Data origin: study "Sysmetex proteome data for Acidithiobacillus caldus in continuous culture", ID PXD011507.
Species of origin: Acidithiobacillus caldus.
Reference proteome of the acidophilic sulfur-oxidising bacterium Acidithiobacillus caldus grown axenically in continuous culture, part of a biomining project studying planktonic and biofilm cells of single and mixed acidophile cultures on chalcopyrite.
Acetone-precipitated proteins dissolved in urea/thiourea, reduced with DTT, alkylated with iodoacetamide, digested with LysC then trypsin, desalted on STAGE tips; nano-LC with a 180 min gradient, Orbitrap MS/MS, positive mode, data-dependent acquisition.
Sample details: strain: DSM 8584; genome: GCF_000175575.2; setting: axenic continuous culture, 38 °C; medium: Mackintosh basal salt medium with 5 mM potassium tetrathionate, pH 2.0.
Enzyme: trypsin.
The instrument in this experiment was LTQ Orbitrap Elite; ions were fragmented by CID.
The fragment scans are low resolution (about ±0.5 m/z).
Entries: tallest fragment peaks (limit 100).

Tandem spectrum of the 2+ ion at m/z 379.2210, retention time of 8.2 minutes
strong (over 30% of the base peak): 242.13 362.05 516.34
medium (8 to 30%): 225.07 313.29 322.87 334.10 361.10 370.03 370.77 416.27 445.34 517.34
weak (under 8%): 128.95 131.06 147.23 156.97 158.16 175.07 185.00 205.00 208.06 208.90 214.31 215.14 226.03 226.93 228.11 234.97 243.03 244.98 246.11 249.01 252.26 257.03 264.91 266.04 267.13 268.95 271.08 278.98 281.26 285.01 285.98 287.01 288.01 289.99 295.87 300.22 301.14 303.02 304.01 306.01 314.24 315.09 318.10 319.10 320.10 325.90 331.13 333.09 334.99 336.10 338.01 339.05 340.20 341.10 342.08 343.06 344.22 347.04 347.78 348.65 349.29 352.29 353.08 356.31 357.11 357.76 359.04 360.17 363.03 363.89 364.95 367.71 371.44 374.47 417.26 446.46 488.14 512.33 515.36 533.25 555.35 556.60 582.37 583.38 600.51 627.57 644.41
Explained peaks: y1 175.07, b2-NH3 225.07, b2 242.13, b3 313.29, y6²⁺ 322.87, p-H2O²⁺ 370.03, y4 445.34, y4 13C 446.46, y5 516.34, y5 13C 517.34, y6 644.41
Assignment: LQAAQAR 0.99
Calculated mass: 756.4242 Da
Mass error: +4.2 ppm
Measured neutral mass: 756.427 Da